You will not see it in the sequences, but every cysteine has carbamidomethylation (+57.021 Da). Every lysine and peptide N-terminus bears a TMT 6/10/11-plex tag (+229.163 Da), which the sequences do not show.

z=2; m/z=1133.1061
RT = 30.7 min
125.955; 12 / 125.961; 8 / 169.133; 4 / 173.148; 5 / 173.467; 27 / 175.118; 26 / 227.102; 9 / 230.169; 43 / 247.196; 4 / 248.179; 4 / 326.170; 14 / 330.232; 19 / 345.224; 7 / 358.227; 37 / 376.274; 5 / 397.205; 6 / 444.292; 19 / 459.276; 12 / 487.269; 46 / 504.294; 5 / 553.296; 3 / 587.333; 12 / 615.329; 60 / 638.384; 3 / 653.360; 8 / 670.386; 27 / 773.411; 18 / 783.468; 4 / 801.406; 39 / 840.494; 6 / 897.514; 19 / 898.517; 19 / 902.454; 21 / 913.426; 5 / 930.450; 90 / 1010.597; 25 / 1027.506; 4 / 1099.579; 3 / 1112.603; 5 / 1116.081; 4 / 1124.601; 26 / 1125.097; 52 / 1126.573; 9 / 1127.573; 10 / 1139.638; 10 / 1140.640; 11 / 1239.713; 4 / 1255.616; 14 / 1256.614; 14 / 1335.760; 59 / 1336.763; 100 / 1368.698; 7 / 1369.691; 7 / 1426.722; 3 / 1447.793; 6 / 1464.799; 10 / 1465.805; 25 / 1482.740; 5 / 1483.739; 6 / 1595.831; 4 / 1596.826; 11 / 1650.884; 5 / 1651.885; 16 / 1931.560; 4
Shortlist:
1) QEQWEPVELGGLPEVAVR 99%
PTMs: only the fixed ones; Molecular formula: C99[13C]4H162N25[15N]O31; Calculated mass: 2264.2004 Da; Cleavages seen: 15 of 17; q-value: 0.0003; From protein: Putative thiamin pyrophosphate binding protein (CTHT_0021400, G0S3I7); Protein positions: 301-318
Explained peaks: y1 (175.118) | internal-EP (227.102) | whole tag (230.169) | internal-EPV (326.170) | a1 (330.232) | y3 (345.224) | b1 (358.227) | internal-GLPE (397.205) | y4 (444.292) | a2 (459.276) | b2 (487.269) | internal-PVELGG (553.296) | a3 (587.333) | b3 (615.329) | y6-NH3 (653.360) | y6 (670.386) | a4 (773.411) | y7 (783.468) | b4 (801.406) | y8 (840.494) | y9 (897.514) | y9 isotope (898.517) | a5 (902.454) | b5-NH3 (913.426) | b5 (930.450) | y10 (1010.597) | b6 (1027.506) | p-NH3 2+ (1124.601) | p-NH3 2+ isotope (1125.097) | b7 (1126.573) | b7 isotope (1127.573) | y11 (1139.638) | y11 isotope (1140.640) | b8 (1255.616) | b8 isotope (1256.614) | y13 (1335.760) | b9 (1368.698) | b9 isotope (1369.691) | y14 (1464.799) | b11 (1482.740) | b11 isotope (1483.739) | b12 (1595.831) | y15 (1650.884)

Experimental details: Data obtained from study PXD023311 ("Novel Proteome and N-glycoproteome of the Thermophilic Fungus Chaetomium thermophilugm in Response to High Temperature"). Sample organism: Thermochaetoides thermophila. The sample: strain: CGMCC 3.17990; material: mycelium; medium: CCM medium; time: 3 days growth; temperature: 30, 50 and 55 °C mixed in one TMT set; fraction: 11. The proteins had been digested by trypsin. Instrument: Q Exactive Plus (fragmentation by HCD).